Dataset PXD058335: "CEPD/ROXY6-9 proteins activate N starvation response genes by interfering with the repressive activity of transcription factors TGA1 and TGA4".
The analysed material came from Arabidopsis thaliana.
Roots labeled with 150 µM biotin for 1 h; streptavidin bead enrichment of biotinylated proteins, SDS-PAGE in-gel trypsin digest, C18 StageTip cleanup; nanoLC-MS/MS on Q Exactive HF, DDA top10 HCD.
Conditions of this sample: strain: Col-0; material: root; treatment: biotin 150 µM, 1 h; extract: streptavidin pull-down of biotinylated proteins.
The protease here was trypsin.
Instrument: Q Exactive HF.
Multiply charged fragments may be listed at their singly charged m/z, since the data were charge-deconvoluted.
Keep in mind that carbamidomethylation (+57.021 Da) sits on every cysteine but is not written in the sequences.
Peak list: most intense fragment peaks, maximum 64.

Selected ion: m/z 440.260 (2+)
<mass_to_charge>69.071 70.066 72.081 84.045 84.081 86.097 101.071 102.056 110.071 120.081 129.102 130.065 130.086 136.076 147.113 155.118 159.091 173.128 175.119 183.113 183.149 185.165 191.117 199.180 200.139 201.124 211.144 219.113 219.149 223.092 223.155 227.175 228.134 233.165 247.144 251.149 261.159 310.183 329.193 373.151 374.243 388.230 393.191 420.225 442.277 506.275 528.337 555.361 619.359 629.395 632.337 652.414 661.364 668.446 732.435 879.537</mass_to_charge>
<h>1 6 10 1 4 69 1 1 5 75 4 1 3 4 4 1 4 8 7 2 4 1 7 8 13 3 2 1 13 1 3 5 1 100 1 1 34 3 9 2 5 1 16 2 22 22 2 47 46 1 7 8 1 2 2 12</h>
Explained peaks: 233.165 a2+ | 120.081 imm(F) | 86.097 imm(L/I) | 555.361 y5-CH4SO+ | 619.359 y5+ | 261.159 b2+ | 442.277 y4-CH4SO+ | 506.275 y4+ | 393.191 y3+ | 329.193 y3-CH4SO+ | 199.180 internal IL-CO | 175.119 y1+ | 374.243 b3+ | 227.175 internal IL | 310.183 y5++ | 668.446 y6-CH4SO+
Candidate sequences:
1. FILLAM[Oxidation]R, near certain
PTMs: oxidation on M6
Elemental formula: C41H70N10O9S
Calculated mass: 878.5048 Da
Share of listed intensity explained: 76%
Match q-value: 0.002
Protein match: Trifunctional UDP-glucose 4,6-dehydratase/UDP-4-keto-6-deoxy-D-glucose 3,5-epimerase/UDP-4-keto-L-rhamnose-reductase RHM1 (RHM1, Q9SYM5)
Position in protein: 203-209
Precursor neutral mass: 878.505 Da
Order not shown by the fragments: F1-I2, A5-M6